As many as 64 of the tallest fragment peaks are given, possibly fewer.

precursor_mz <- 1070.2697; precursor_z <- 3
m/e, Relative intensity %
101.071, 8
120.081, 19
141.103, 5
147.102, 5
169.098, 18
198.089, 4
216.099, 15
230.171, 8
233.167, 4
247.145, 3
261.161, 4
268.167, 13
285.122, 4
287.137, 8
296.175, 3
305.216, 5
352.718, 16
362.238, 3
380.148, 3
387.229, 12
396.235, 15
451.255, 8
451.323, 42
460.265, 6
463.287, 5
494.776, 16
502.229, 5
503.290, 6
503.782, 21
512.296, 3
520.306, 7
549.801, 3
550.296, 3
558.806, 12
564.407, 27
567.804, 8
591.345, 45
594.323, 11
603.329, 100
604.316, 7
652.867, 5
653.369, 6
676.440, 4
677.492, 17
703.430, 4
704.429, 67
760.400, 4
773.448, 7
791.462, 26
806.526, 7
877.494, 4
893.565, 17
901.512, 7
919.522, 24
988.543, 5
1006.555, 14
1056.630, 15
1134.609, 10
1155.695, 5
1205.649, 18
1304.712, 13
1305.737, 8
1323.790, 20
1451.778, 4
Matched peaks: 451.323 [y1 +K[TMTpro]], 564.407 [y2 +L], 677.492 [y3 +L], 806.526 [y4 +E], 893.565 [y5 +S], 1056.630 [y6 +Y], 1155.695 [y7 +V], 1323.790 [y9 +PA], 362.238 [b1 +[TMTpro]-G], 463.287 [b2 +T], 520.306 [b3 +G], 591.345 [b4 +A], 704.429 [b5 +L], 791.462 [b6 +S], 919.522 [b7 +Q], 1006.555 [b8 +S], 1134.609 [b9 +Q], 1205.649 [b10 +A], 1304.712 [b11 +V], 1451.778 [b12 +F], 773.448 [b6-H2O], 901.512 [b7-H2O], 988.543 [b8-H2O], 141.103 [internal-PA-CO], 169.098 [internal-PA], 198.089 [internal-SQ-H2O], 216.099 [internal-SQ], 233.167 [internal-FL-CO], 247.145 [internal-VF], 261.161 [internal-FL], 268.167 [internal-PAV], 287.137 [internal-SQA], 380.148 [internal-YSE], 101.071 [Imm-Q], 120.081 [Imm-F], 305.216 [intact tag]
Proposed peptide: [TMTpro]-GTGALSQSQAVFLSSFPAVYSELLK[TMTpro] (prob. 0.99)
PTMs: a TMTpro tag on the N-terminus and a TMTpro tag on K25 | Chemical formula: C135[13C]14H236N30[15N]4O43 | Monoisotopic mass: 3207.7677 Da | Precursor mass error: +6.1 ppm | Matched intensity: 62% | Bond coverage: 20 of 24 | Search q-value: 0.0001 | Source protein: Dedicator of cytokinesis protein 4 (Dock4, P59764) | Position in protein: 752-776 | Precursor neutral mass: 3207.787 Da | Residues the ladder does not order: L13-F16, P17-A18

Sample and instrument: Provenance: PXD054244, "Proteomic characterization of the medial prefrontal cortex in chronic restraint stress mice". Sample source (organism): Mus musculus. The sample: material: medial prefrontal cortex. Proteolytic enzyme: trypsin. The experiment used Orbitrap Fusion Lumos as its mass spectrometer.